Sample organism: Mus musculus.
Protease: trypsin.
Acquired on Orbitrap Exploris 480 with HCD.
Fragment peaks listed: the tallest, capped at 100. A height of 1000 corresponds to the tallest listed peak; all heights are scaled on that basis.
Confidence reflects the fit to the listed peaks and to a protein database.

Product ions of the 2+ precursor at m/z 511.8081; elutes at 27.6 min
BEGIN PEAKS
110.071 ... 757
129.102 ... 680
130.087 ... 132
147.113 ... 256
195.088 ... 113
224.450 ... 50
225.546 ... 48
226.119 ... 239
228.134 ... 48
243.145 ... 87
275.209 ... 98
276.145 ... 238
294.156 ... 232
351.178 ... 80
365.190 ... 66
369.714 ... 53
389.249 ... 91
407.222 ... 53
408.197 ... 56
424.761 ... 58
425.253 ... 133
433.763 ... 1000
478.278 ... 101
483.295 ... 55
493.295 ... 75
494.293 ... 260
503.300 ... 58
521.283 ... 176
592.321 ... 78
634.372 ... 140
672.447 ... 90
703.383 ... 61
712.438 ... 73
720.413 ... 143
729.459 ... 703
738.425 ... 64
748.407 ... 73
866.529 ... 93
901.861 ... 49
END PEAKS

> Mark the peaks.
y1 = 147.113, y2 = 275.209, y3 = 389.249, y6 = 672.447, y7 = 729.459, y8 = 866.529, y8++ = 433.763, y9++ = 483.295, b3 = 294.156, b4 = 351.178, b5 = 408.197, b6 = 521.283, b7 = 634.372, b8 = 748.407, y1-NH3 = 130.087, y7-NH3 = 712.438, y8-NH3++ = 425.253, b3-H2O = 276.145, a2 = 129.102, a8 = 720.413, precursor-NH3++ = 503.300, int(HG) = 195.088, int(IN) = 228.134, int(NK) = 243.145, int(HGGL) = 365.190, H immonium = 110.071

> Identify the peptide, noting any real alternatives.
{"GVHGGLINKK": "confident"}